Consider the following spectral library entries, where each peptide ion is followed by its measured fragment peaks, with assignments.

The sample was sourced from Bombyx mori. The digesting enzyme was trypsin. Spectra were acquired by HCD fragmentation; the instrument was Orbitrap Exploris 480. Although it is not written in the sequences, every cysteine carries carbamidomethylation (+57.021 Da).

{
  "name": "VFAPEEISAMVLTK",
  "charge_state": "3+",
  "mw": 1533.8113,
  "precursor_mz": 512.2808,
  "m_z": [159.08, 159.09, 169.10, 169.13, 175.09, 175.12, 183.11, 197.13, 199.11, 203.09, 203.12, 213.16, 215.14, 219.15, 227.10, 230.15, 231.12, 241.08, 245.10, 247.15, 248.16, 259.09, 260.20, 290.12, 298.14, 302.15, 318.18, 322.19, 324.18, 325.15, 328.15, 356.15, 361.19, 361.25, 371.18, 373.18, 389.19, 415.23, 417.25, 427.18, 451.23, 455.21, 460.31, 469.23, 502.27, 526.26, 544.28, 550.30, 556.26, 574.27, 585.44, 591.36, 602.29, 603.35, 645.33, 647.36, 662.40, 673.32, 706.38, 731.42, 749.43, 777.42, 862.52, 991.55],
  "int": [10, 8, 11, 8, 9, 12, 11, 7, 21, 11, 9, 5, 11, 56, 61, 9, 15, 7, 6, 43, 49, 6, 6, 30, 14, 15, 20, 8, 7, 8, 7, 100, 11, 42, 6, 7, 24, 9, 8, 20, 6, 13, 30, 14, 9, 7, 10, 6, 6, 7, 7, 37, 6, 11, 9, 25, 37, 25, 8, 7, 79, 6, 10, 7],
  "label": ["int(SA)", "", "int(AP)", "", "int(AM-CO)", "", "", "int(LT-H2O)", "int(PE-CO)", "int(AM)", "int(MV-CO)", "int(VL)", "int(LT)", "a2+", "int(PE)", "y2-H2O+", "int(MV)", "int(EE-H2O)", "", "b2+", "y2+", "int(EE)", "", "int(SAM)", "int(APE)", "int(AMV)", "b3+", "", "", "", "", "int(PEE)", "", "y3+", "", "", "int(SAMV)", "b4+", "", "", "", "", "y4+", "int(PEEI)", "", "", "b5+", "", "", "", "", "y5+", "", "", "a6+", "", "y6+", "b6+", "", "y7-H2O+", "y7+", "", "y8+", "y9+"]
}
How sure: 0.99

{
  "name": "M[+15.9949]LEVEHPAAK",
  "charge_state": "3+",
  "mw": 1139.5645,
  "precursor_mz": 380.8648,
  "m_z": [120.08, 128.11, 129.10, 130.09, 136.08, 141.10, 143.08, 143.12, 147.04, 147.11, 155.12, 159.11, 169.10, 169.13, 175.12, 183.11, 185.17, 191.12, 193.63, 197.13, 199.18, 200.14, 201.12, 211.11, 213.16, 215.14, 218.15, 233.13, 240.14, 243.14, 249.10, 258.15, 260.20, 267.11, 288.20, 289.19, 299.14, 326.17, 346.17, 362.82, 372.22, 386.24, 420.23, 423.23, 431.73, 435.20, 440.25, 481.23, 505.29, 523.30, 530.28, 531.26, 548.29, 554.29, 570.33, 598.27, 618.29, 647.36, 649.32, 652.34, 691.35, 751.40, 761.40, 890.44],
  "int": [48, 6, 100, 57, 84, 21, 7, 6, 6, 71, 7, 9, 21, 26, 30, 15, 35, 7, 35, 13, 6, 6, 24, 6, 6, 13, 32, 24, 21, 6, 6, 8, 6, 8, 7, 18, 8, 7, 6, 9, 15, 68, 11, 8, 7, 22, 9, 14, 6, 11, 10, 16, 18, 17, 6, 18, 8, 21, 10, 8, 7, 6, 9, 10],
  "label": ["", "", "y1-H2O+", "y1-NH3+", "", "", "", "", "", "y1+", "", "", "", "", "", "", "", "", "y4++", "b2-CH4SO+", "", "y2-H2O+", "y2-NH3+", "", "", "", "y2+", "a2+", "int(PAA)", "", "", "", "", "", "", "y3+", "", "b3-CH4SO+", "", "", "", "y4+", "", "", "y8-H2O++", "int(EHPA)", "", "", "", "y5+", "", "", "", "b5-CH4SO+", "", "", "", "", "", "y6+", "b6-CH4SO+", "", "", ""]
}
How sure: 0.99

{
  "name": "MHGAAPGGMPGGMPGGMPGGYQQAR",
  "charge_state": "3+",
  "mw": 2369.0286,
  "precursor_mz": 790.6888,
  "m_z": [172.11, 175.12, 184.11, 185.17, 186.09, 212.10, 229.13, 246.16, 267.15, 269.11, 315.15, 326.13, 337.16, 343.15, 345.15, 374.22, 397.17, 402.18, 438.72, 440.21, 447.20, 457.28, 468.21, 482.71, 497.22, 502.28, 506.22, 511.22, 542.24, 554.24, 571.27, 582.27, 593.24, 609.29, 609.79, 665.34, 679.30, 685.29, 722.37, 734.34, 773.38, 779.39, 780.86, 781.37, 782.36, 810.34, 831.47, 848.36, 859.41, 868.41, 876.44, 981.49, 1007.48, 1021.44, 1064.50, 1076.48, 1121.52, 1124.49, 1152.48, 1201.56, 1218.58, 1259.67, 1363.58, 1494.62],
  "int": [3, 6, 3, 2, 3, 69, 8, 2, 25, 6, 21, 3, 3, 21, 2, 2, 5, 2, 24, 4, 2, 2, 19, 3, 3, 3, 4, 4, 2, 6, 3, 2, 2, 5, 13, 2, 10, 7, 6, 4, 3, 15, 2, 4, 7, 38, 3, 3, 5, 4, 100, 2, 4, 18, 6, 3, 12, 5, 20, 3, 52, 3, 3, 2],
  "label": ["", "y1+", "", "", "", "int(PGG)", "y2-NH3+", "y2+", "", "b2+", "", "b3+", "int(HGAA)", "int(PGGM)", "", "y3+", "b4+", "", "y8++", "", "", "", "b5+", "b11++", "int(PGGMPG)", "y4+", "", "b12++", "", "", "", "", "", "", "y12++", "y5+", "b8+", "", "y6+", "", "", "y7+", "y16++", "", "", "b9+", "", "", "y8-NH3+", "", "y8+", "", "y9+", "b12+", "y10+", "", "y11+", "a13+", "b13+", "y12-NH3+", "y12+", "", "b16+", "b17+"]
}
How sure: 0.99